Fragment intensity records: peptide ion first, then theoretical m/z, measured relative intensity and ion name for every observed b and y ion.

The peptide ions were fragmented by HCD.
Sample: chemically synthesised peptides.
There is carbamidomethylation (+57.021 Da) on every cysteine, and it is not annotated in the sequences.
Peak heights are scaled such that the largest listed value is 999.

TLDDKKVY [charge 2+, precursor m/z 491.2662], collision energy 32
[
(182.0812,490) = y1
(215.1390,649) = b2
(281.1496,130) = y2
(326.6869,130) = y5 2+
(330.1660,130) = b3
(384.2003,290) = y6 2+
(400.7292,180) = b7 2+
(409.2445,280) = y3
(440.7424,519) = y7 2+
(445.1929,120) = b4
(537.3395,200) = y4
(652.3665,210) = y5
(701.3828,180) = b6
(767.3934,999) = y6
(800.4512,200) = b7
(880.4775,130) = y7
]

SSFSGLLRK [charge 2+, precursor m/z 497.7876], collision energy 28
[
(147.1128,50) = y1
(175.0713,120) = b2
(293.7054,20) = y5 2+
(303.2139,40) = y2
(322.1397,60) = b3
(337.2214,90) = y6 2+
(409.1718,40) = b4
(410.7556,420) = y7 2+
(416.2980,90) = y3
(454.2716,230) = y8 2+
(529.3820,60) = y4
(586.4035,410) = y5
(673.4355,999) = y6
(820.5040,280) = y7
(848.4625,50) = b8
(907.5359,20) = y8
]

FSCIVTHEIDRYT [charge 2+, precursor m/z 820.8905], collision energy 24
[
(120.0655,30) = y1
(395.1384,450) = b3
(439.2299,450) = y3
(508.2224,320) = b4
(517.7487,80) = y8 2+
(554.2569,190) = y4
(567.2829,140) = y9 2+
(607.2908,160) = b5
(623.8250,160) = y10 2+
(667.3409,190) = y5
(679.8297,390) = b11 2+
(703.8403,559) = y11 2+
(708.3385,100) = b6
(747.3563,639) = y12 2+
(761.3614,859) = b12 2+
(796.3835,400) = y6
(845.3975,120) = b7
(933.4424,649) = y7
(974.4400,180) = b8
(1034.4901,999) = y8
(1087.5240,80) = b9
(1133.5586,679) = y9
(1202.5510,270) = b10
(1246.6426,150) = y10
(1406.6732,50) = y11
]

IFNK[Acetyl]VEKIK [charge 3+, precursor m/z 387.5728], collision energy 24
[
(147.1128,50) = y1
(260.1969,30) = y2
(261.1598,30) = b2
(388.2918,30) = y3
(393.7578,40) = y6 2+
(450.7793,320) = y7 2+
(517.3344,80) = y4
(524.3135,999) = y8 2+
(545.3082,20) = b4
(616.4028,100) = y5
(786.5084,60) = y6
(900.5513,20) = y7
(901.5142,40) = b7
]

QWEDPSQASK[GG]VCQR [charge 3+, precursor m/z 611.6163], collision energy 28
[
(175.1190,60) = y1
(303.1775,40) = y2
(315.1452,30) = b2
(402.7109,60) = y5 2+
(446.2269,110) = y6 2+
(463.2082,270) = y3
(481.7455,90) = y7 2+
(545.7747,50) = y8 2+
(559.2147,30) = b4
(562.2766,360) = y4
(589.2908,80) = y9 2+
(637.8171,999) = y10 2+
(695.3306,240) = y11 2+
(743.2995,30) = b6
(759.8519,160) = y12 2+
(804.4145,140) = y5
(852.8915,40) = y13 2+
(871.3581,20) = b7
(891.4465,280) = y6
(942.3952,20) = b8
(962.4836,250) = y7
(1090.5422,40) = y8
(1177.5742,30) = y9
]

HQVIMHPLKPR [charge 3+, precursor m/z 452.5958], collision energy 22
[
(266.1248,166) = b2
(305.7054,999) = y5 2+
(373.6920,366) = b6 2+
(374.2348,67) = y6 2+
(400.2667,100) = y3
(478.2773,67) = b4
(496.2971,100) = y8 2+
(513.3508,67) = y4
(545.8313,400) = y9 2+
(609.3177,266) = b5
(609.8606,466) = y10 2+
(610.4035,533) = y5
(746.3766,300) = b6
]

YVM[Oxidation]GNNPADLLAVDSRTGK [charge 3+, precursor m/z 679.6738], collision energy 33
[
(147.1128,80) = y1
(204.1343,30) = y2
(263.1390,270) = b2
(274.6612,30) = y5 2+
(305.1819,20) = y3
(381.7089,80) = y7 2+
(410.1744,120) = b3
(417.2274,70) = y8 2+
(473.7694,30) = y9 2+
(530.3115,20) = y10 2+
(548.3151,529) = y5
(581.2388,60) = b5
(587.8250,20) = y11 2+
(663.3420,450) = y6
(671.8699,350) = y13 2+
(695.2817,310) = b6
(728.8914,110) = y14 2+
(762.4105,460) = y7
(814.4235,200) = y16 2+
(833.4476,999) = y8
(887.9412,350) = y17 2+
(946.5316,400) = y9
(978.3986,230) = b9
(1059.6157,170) = y10
(1091.4827,100) = b10
(1174.6426,160) = y11
(1245.6797,50) = y12
(1342.7325,170) = y13
]

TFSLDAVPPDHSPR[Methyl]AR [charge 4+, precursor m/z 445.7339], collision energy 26
[
(249.1234,40) = b2
(317.1703,20) = y8 3+
(349.5212,440) = y9 3+
(369.2119,140) = y6 2+
(426.7254,40) = y7 2+
(475.2518,310) = y8 2+
(523.7781,999) = y9 2+
(564.2664,40) = b5
(573.3123,40) = y10 2+
(608.8309,40) = y11 2+
(635.3035,50) = b6
(666.3444,100) = y12 2+
]

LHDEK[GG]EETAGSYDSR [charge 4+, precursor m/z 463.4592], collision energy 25
[
(175.1190,40) = y1
(251.1503,100) = b2
(262.1510,450) = y2
(270.6243,160) = y4 2+
(314.1403,60) = y5 2+
(342.6510,40) = y6 2+
(366.1772,40) = b3
(369.1825,70) = b5 2+
(377.1779,999) = y3
(433.7038,70) = b6 2+
(437.8652,40) = b11 3+
(495.2198,70) = b4
(498.2251,50) = b7 2+
(540.2413,420) = y4
(548.7489,110) = b8 2+
(584.2675,110) = b9 2+
(612.7782,140) = b10 2+
(627.2733,120) = y5
(656.2942,120) = b11 2+
(684.2947,180) = y6
]

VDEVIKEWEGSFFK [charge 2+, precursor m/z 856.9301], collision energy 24
[
(147.1128,190) = y1
(215.1026,140) = b2
(294.1812,190) = y2
(344.1452,539) = b3
(441.2496,100) = y3
(443.2137,490) = b4
(556.2977,270) = b5
(585.3031,240) = y5
(635.8270,150) = y10 2+
(685.3611,200) = y11 2+
(714.3457,160) = y6
(749.8824,999) = y12 2+
(807.3959,210) = y13 2+
(813.4352,220) = b7
(900.4250,300) = y7
(1029.4677,440) = y8
(1128.5571,180) = b9
(1157.5626,669) = y9
(1270.6466,450) = y10
(1272.6107,110) = b11
(1419.6791,50) = b12
(1498.7577,60) = y12
(1566.7474,70) = b13
]

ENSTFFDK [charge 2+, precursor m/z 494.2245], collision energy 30
[
(147.1128,340) = y1
(244.0928,90) = b2
(262.1397,639) = y2
(409.2082,839) = y3
(556.2766,999) = y4
(657.3243,380) = y5
(744.3563,649) = y6
(858.3992,110) = y7
]

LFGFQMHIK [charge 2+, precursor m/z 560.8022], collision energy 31
[
(147.1128,100) = y1
(260.1969,70) = y2
(261.1598,170) = b2
(318.1812,70) = b3
(397.2558,130) = y3
(402.2153,40) = y6 2+
(430.7260,90) = y7 2+
(504.2602,190) = y8 2+
(528.2963,120) = y4
(656.3549,130) = y5
(803.4233,120) = y6
(860.4447,999) = y7
(974.4917,20) = b8
(1007.5131,230) = y8
]